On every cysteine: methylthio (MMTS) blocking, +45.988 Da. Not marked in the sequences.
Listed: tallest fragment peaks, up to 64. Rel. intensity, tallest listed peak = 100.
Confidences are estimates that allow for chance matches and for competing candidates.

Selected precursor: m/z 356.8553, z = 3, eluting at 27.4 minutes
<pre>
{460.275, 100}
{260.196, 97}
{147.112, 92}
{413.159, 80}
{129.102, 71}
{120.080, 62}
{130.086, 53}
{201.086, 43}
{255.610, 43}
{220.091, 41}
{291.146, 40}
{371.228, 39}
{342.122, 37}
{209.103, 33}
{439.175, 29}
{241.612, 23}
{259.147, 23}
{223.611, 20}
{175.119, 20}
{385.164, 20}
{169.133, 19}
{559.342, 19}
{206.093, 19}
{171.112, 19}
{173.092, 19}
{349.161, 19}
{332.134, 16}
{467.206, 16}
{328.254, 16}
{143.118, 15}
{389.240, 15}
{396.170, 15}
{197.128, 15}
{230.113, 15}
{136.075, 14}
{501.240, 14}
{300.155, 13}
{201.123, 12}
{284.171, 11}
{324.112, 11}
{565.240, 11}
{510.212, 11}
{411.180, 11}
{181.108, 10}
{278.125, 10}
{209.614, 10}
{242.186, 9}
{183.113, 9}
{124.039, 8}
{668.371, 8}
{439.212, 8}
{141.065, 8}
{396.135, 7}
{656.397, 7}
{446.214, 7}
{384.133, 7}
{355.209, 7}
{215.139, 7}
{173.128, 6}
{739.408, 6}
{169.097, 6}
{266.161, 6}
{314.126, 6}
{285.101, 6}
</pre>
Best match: GM[+15.9949]HAPVAELK
Match confidence: 0.99
Precursor mass error: +0.7 ppm
Cleavages seen: 7 of 9
Source protein: non-specific serine/threonine protein kinase (Mp_1g19640, A0AAF6ARZ5)
Residues: 477-486
Neutral mass: 1067.544 Da
Residues whose order the peaks leave open: G1-H3
Ions assigned:
129.102 y(1)-H2O
130.086 y(1)-NH3
141.065 b(2)-CH4SO
143.118 int VA-CO
147.112 y(1)
169.097 int AP
169.133 int PV-CO
171.112 int VA
173.092 int AE-CO
181.108 int HA-CO
197.128 int PV
201.086 int AE
209.103 int HA
242.186 y(2)-H2O
255.610 b(5)^2
260.196 y(2)
278.125 b(3)-CH4SO
285.101 int M[+15.9949]H
300.155 int VAE
314.126 a(3)
324.112 b(3)-H2O
342.122 b(3)
349.161 b(4)-CH4SO
371.228 y(3)-H2O
385.164 a(4)
389.240 y(3)
413.159 b(4)
446.214 b(5)-CH4SO
460.275 y(4)
510.212 b(5)
559.342 y(5)
656.397 y(6)

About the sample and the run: The sample analysed here came from Marchantia polymorpha. Digest: trypsin. Fragment spectra were generated by HCD and measured on Orbitrap Exploris 480.